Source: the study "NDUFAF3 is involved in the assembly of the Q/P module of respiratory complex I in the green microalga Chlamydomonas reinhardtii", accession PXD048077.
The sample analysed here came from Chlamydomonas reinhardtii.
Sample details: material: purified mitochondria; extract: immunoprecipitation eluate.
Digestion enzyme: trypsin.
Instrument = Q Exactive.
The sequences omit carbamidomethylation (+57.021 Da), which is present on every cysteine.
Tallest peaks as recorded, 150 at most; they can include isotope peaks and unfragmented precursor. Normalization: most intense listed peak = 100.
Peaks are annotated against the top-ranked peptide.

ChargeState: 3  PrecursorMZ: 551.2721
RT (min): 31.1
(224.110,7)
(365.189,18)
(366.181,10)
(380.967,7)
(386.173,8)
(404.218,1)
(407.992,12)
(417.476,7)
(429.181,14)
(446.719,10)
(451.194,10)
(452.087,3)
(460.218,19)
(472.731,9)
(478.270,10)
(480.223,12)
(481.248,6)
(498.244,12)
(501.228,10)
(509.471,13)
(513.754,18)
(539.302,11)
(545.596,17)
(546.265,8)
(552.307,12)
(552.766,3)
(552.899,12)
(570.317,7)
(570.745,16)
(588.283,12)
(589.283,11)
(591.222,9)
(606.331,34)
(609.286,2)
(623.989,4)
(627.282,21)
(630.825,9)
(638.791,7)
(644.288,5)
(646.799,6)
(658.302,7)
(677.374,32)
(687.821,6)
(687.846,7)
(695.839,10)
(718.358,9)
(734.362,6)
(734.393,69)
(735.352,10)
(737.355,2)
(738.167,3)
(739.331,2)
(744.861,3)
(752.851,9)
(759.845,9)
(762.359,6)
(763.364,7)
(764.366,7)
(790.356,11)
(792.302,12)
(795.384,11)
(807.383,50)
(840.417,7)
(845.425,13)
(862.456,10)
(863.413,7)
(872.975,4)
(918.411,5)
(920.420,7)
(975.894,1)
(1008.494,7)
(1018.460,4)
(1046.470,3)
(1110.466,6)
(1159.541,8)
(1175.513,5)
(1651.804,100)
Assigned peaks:
m/z 365.19: y_3 +MSK
m/z 478.27: y_4 +I
m/z 606.33: y_5 +Q
m/z 677.37: y_6 +A
m/z 734.39: y_7 +G
m/z 862.46: y_8 +Q
m/z 695.84: y_12²⁺
m/z 752.85: y_13²⁺ +N
m/z 498.24: b_4
m/z 627.28: b_5 +E
m/z 790.36: b_6 +Y
m/z 918.41: b_7 +Q
m/z 1046.47: b_9 +GA
m/z 845.43: y_8-NH3
m/z 1008.49: y_9-NH3
m/z 609.29: b_5-H2O
m/z 451.19: b_7-NH3²⁺
m/z 762.36: a_6
m/z 545.60: parent-NH3³⁺
m/z 480.22: internal NVHE
Peptide: FNVHEYQGAQIMSK 0.99
PTMs: none
Calculated mass: 1650.7824 Da
Explained intensity: 35%
Backbone bonds with an ion: 10 of 13
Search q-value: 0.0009
Species: Chlamydomonas reinhardtii
Measured neutral mass: 1650.794 Da
Cleavage: one end was not made by the enzyme
Order not shown by the fragments: V3-H4, M12-K14